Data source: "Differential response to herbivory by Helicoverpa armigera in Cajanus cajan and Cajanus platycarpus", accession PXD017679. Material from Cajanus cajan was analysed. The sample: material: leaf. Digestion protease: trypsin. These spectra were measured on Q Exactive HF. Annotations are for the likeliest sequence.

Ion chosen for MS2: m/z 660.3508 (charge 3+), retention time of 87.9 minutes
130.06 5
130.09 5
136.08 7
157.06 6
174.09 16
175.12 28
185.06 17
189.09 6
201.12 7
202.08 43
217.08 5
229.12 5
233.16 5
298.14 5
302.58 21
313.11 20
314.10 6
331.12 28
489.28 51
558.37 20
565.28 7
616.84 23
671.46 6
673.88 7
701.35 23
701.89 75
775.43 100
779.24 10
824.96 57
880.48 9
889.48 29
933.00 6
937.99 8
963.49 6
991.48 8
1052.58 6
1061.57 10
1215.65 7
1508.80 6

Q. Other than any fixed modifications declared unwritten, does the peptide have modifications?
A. The answer is no.

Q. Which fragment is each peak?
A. {"175.12": "y1 +R", "489.28": "y5", "701.35": "y7 +PD", "616.84": "y11 2+", "701.89": "y13 2+ +GI", "775.43": "y14 2+ +F", "824.96": "y15 2+ +V", "889.48": "y16 2+ +E", "933.00": "y17 2+ +S", "202.08": "b2 +NS", "331.12": "b3 +E", "1052.58": "y10-NH3", "1215.65": "y11-NH3", "880.48": "y16-H2O 2+", "185.06": "b2-NH3", "313.11": "b3-H2O", "314.10": "b3-NH3", "174.09": "a2", "189.09": "internal SE-CO", "201.12": "internal EV-CO", "217.08": "internal SE", "229.12": "internal EV", "136.08": "Imm-Y"}

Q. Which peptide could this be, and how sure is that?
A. NSEVFGIYLVRPDGSGLR
Reliability: 0.99
Next best: none

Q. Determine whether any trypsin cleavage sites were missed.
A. The peptide contains none.

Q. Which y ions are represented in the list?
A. y1, y5, y7, y11, y13, y14, y15, y16 and y17.